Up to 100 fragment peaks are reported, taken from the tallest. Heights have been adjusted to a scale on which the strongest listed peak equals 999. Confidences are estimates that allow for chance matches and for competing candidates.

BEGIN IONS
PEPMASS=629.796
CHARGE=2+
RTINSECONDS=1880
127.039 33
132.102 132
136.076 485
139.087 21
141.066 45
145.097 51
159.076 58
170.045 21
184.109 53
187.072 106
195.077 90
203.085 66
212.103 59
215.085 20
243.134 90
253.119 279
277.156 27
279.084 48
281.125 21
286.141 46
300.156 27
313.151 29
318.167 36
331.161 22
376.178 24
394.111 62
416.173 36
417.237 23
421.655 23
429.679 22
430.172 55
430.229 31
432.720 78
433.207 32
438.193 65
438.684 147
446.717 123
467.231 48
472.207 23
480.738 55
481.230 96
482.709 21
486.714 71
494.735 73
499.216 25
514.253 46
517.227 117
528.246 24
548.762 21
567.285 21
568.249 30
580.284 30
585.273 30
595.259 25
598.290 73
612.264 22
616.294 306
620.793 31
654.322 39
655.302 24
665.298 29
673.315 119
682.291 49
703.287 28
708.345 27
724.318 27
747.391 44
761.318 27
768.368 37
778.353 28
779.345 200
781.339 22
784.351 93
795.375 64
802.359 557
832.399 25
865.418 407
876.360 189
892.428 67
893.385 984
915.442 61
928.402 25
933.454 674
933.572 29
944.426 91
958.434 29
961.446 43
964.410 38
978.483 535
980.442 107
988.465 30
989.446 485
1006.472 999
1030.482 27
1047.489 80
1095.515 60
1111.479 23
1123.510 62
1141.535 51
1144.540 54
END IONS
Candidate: NPSQTHNNLYA
ID confidence: very high, 99%
Elemental formula: C53H79N17O19
Monoisotopic mass: 1257.5738 Da
Explained intensity: 48%
Bonds covered: 9 of 10
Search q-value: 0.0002
Taxon: Homo sapiens
Residues the ladder does not order: S3-Q4
Peak identities: 1006.472 is b9 | 893.385 is b8 | 978.483 is a9 | 136.076 is immonium Y | 989.446 is b9-NH3 | 253.119 is y2 | 779.345 is b7 | 876.360 is b8-NH3 | 438.684 is b8-NH3 2+ | 195.077 is b2-NH3 | 1047.489 is y9 | 494.735 is b9-H2O 2+ | 438.193 is b8-H2O 2+ | 212.103 is b2 | 1144.540 is y10 | 184.109 is a2 | 620.793 is p-H2O 2+ | 988.465 is b9-H2O | 585.273 is b10 2+ | 313.151 is int PSQ | 665.298 is b6 | 277.156 is int LY | 832.399 is y7 | 528.246 is b5 | 281.125 is b3-H2O
Likely interfering peptide: M[+15.9949]MDPNSTQRY, 2+, precursor 629.76. Ions: 279.084 is b2 | 394.111 is b3 | 654.322 is y5 | 768.368 is y6 | 865.418 is y7 | 980.442 is y8 | 1111.479 is y9

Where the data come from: The origin of the sample is Homo sapiens. Conditions of this sample: material: primary tumor tissue (large intestine); clinical group: mucinous adenocarcinoma; extract: HLA class I peptides (W6/32 immunoprecipitation). The experiment did not involve protease digestion of the sample. Tandem mass spectra were obtained on Orbitrap Ascend.